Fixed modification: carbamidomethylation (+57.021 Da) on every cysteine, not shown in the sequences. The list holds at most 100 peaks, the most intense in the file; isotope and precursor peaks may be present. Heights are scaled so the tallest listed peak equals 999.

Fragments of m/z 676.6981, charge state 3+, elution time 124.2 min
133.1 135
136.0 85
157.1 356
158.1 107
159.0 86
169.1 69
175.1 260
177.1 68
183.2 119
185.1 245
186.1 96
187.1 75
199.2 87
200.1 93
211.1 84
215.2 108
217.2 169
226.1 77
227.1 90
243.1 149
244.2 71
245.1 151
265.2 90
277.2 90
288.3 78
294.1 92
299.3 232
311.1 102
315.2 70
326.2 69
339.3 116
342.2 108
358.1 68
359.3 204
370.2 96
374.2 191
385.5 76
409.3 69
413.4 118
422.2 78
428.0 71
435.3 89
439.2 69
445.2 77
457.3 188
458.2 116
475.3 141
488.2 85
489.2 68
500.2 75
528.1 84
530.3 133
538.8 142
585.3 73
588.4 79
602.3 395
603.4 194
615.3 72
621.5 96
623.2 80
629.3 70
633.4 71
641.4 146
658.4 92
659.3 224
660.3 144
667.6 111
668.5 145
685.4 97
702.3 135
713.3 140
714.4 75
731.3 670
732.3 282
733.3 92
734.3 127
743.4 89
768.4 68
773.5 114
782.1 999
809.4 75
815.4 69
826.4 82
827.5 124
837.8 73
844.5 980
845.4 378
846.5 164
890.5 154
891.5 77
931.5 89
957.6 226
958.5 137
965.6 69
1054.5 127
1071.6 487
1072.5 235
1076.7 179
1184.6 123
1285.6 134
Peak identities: 844.5: y7 or b8, 731.3: y6, 1071.6: y9 or b10, 602.3: y5, 157.1: a2 or y1-H2O, 732.3: y6 isotope, 175.1: y1, 185.1: b2, 299.3: b3, 957.6: y8, 359.3: y3, 603.4: y5 isotope, 713.3: y6-H2O, 958.5: y8 isotope, 827.5: b8-NH3 or y7-NH3, 1184.6: b11 or y10, 342.2: y3-NH3 or a4, 370.2: b4, 743.4: b7, 488.2: y4, 288.3: y2, 714.4: y6-H2O isotope, 585.3: y5-NH3
Peptide: ALNAPFETLNILENEALR (prob. 99%)
Elemental formula: C90H146N24O29 | Monoisotopic mass: 2027.0688 Da | Bonds covered: 11 of 17 | From protein: Glutaredoxin domain-containing protein (A0A3Q7F828) | Taxon: Solanum lycopersicum | Neutral mass: 2027.072 Da | Residues whose order the peaks leave open: A1-L2, P5-E7, T8-N10

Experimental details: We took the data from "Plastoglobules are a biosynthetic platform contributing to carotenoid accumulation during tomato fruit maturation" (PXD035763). The sample originates from Solanum lycopersicum. Plastoglobules were isolated from chloroplasts of mature green tomato fruit and chromoplasts of ripe red fruit. Their proteomes were compared to test whether chromoplast plastoglobules act as a carotenoid biosynthesis platform. Two independent biological replicates were analysed per plastid type. Conditions of this sample: strain: Micro-Tom; material: fruit plastoglobules. Digested with trypsin. Instrument = Orbitrap Exploris 480. Low-resolution MS/MS; allow 0.5 m/z on fragment masses.